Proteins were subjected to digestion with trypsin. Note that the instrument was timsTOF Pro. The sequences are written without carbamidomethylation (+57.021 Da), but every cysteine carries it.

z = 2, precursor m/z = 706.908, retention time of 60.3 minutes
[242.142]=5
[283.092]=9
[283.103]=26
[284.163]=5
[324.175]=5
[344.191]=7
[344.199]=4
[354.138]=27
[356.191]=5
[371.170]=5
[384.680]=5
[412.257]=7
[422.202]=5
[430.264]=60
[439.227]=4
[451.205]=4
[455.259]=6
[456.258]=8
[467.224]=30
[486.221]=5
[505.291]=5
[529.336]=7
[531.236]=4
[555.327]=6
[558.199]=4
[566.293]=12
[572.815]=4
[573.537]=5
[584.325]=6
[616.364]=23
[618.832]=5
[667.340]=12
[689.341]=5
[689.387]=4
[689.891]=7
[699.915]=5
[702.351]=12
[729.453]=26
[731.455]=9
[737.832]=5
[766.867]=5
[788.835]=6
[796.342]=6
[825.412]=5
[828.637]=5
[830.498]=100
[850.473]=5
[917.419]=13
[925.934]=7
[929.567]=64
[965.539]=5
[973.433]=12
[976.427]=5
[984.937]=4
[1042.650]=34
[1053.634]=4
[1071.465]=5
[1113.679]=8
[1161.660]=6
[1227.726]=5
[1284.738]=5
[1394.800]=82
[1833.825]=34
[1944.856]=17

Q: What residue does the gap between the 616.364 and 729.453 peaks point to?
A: gap=113.089; residue=leucine or isoleucine (L/I); residue mass=113.084

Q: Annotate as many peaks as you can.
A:
ion	m/z
y4	430.264
y5 +V	529.336
y6 +S	616.364
y7 +L	729.453
y8 +T	830.498
y9 +V	929.567
y10 +L	1042.650
y11 +A	1113.679
y12 +N	1227.726
y13 +G	1284.738
b4	371.170
y4-H2O	412.257
b3-NH3	283.103
b4-NH3	354.138
b5-NH3	467.224
b6-NH3	566.293
b7-NH3	667.340
b10-H2O	965.539
b12-H2O	1161.660
GNAL internal	356.191

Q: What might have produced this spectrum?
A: QGNALVTLSVPVSK (confidence 99%)

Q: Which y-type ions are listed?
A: y4, y5, y6, y7, y8, y9, y10, y11, y12 and y13.

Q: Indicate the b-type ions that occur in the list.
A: b4.

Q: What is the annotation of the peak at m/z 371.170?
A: Ion b4 is the peak at m/z 371.170: the first 4 residues (QGNA), charge 1+.

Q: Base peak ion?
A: It is y8 at m/z 830.498: the last 8 residues (TLSVPVSK), charge 1+.